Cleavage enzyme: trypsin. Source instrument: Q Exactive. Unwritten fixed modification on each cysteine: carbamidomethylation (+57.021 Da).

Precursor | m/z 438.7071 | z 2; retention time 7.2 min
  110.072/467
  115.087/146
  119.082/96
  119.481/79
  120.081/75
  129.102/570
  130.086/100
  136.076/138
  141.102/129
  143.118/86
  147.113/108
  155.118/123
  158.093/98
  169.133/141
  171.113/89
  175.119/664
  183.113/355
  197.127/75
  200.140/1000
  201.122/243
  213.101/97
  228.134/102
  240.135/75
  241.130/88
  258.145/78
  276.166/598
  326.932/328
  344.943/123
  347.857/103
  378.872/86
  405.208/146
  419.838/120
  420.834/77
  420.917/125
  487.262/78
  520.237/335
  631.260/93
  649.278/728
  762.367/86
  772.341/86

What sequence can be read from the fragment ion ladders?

The precursor sits at m/z 438.7071 with charge 2+, so the neutral mass is 875.400 Da.

In the y series, reading runs from the C-terminus and begins at water plus a proton (19.018):
y1 175.119: +156.101 = R
y2 276.166: +101.047 = T
y3 405.208: +129.042 = E
y4 520.237: +115.029 = D
y5 649.278: +129.041 = E
y6 762.367: +113.089 = L/I
Going from the last y ion to the whole peptide (MH+): 114.04 = N

Peptide matched to the spectrum: NLEDETR, computed mass 875.398 Da. The masses do not tell L from I, so that choice is not read from the ladders.

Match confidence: confident, 99%
Peak assignments:
y1-NH3: 158.093
y1: 175.119
a2: 200.140
b2: 228.134
y2: 276.166
y3: 405.208
y4: 520.237
y5-H2O: 631.260
y5: 649.278
y6: 762.367